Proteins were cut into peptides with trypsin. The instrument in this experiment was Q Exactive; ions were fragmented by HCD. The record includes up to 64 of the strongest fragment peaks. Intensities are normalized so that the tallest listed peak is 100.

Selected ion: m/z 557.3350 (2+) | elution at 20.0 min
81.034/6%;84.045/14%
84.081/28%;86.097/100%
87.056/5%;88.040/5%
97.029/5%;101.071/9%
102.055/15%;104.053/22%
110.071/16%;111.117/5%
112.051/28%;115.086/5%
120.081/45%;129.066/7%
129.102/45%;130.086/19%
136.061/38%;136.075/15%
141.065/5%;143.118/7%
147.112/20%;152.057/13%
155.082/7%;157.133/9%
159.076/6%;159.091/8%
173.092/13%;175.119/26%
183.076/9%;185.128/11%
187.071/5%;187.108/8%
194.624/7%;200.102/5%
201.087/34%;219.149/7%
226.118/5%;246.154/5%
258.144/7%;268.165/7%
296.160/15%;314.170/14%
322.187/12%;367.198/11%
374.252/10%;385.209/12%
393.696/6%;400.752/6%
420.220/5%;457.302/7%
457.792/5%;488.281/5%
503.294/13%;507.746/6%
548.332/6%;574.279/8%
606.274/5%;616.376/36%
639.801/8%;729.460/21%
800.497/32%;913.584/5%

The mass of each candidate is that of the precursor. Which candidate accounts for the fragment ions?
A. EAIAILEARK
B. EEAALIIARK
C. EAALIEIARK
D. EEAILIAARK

A (EAIAILEARK).

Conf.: almost certain
Annotation: y1+ (147.112); y3+ (374.252); y4+ (503.294); y5+ (616.376); y6+ (729.460); y7+ (800.497); y7++ (400.752); y8+ (913.584); b2+ (201.087); b3+ (314.170); b4+ (385.209); y1-H2O+ (129.102); y1-NH3+ (130.086); b2-H2O+ (183.076); b3-H2O+ (296.160); b4-H2O+ (367.198); a1+ (102.055); a2+ (173.092); precursor-H2O++ (548.332); int. AI-CO (157.133); int. AI (185.128); E-H2O immonium (84.045); K-NH3 immonium (84.081); L/I immonium (86.097)